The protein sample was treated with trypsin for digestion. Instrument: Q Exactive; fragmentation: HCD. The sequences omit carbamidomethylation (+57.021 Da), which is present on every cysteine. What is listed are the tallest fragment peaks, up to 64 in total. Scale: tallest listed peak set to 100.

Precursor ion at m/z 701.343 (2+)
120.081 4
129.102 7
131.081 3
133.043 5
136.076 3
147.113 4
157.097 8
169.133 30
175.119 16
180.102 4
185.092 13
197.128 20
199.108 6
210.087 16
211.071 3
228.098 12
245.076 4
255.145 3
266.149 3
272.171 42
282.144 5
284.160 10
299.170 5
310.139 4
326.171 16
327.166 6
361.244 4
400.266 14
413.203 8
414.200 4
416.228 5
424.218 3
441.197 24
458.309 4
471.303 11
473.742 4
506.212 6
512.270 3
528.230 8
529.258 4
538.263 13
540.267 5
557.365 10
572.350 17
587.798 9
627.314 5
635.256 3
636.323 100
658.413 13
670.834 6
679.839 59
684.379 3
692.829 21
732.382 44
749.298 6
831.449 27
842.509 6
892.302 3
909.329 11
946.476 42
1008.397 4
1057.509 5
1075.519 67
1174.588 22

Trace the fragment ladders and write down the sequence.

A neutral mass of 1400.671 Da follows from the precursor at m/z 701.343 with charge 2+.

y-ion series, C-terminus onward, starting at 19.018 (water plus a proton):
y1 175.119: +156.101 = R
y2 272.171: +97.052 = P
y3 400.266: +128.095 = K
y4 471.303: +71.037 = A
y5 572.350: +101.047 = T
y6 732.382: +160.032 = C(+57.02)
y7 831.449: +99.067 = V
y8 946.476: +115.027 = D
y9 1075.519: +129.043 = E
y10 1174.588: +99.069 = V
Interval from the last y ion to the full peptide (MH+): 227.09 = a gap (residues unknown)

b-ion series, N-terminus onward, starting at 1.007 (a proton):
b? 228.098: +227.091 = a gap (residues unknown)
b? 327.166: +99.068 = V

Together the steps give <227.091>VEDVCTAKPR, with each open stretch written as its mass.

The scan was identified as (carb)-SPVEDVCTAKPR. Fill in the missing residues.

227.091 = (carb)-SP (calculated 227.091)
Total: 1400.672 Da calculated, 1400.671 Da from the precursor.

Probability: 90%
Annotation: 133.043: immonium C(cam), 169.133: internal PV-CO, 175.119: y1, 197.128: internal PV, 210.087: b2-H2O, 228.098: b2, 245.076: internal ED, 255.145: y2-NH3, 272.171: y2, 299.170: a3, 326.171: internal PVE, 327.166: b3, 400.266: y3, 416.228: y7^2, 441.197: internal PVED, 471.303: y4, 473.742: y8^2, 529.258: y9-H2O^2, 538.263: y9^2, 540.267: internal PVEDV, 572.350: y5, 587.798: y10^2, 627.314: y11-H2O^2, 636.323: y11^2, 692.829: precursor-NH3^2, 732.382: y6, 831.449: y7, 946.476: y8, 1057.509: y9-H2O, 1075.519: y9, 1174.588: y10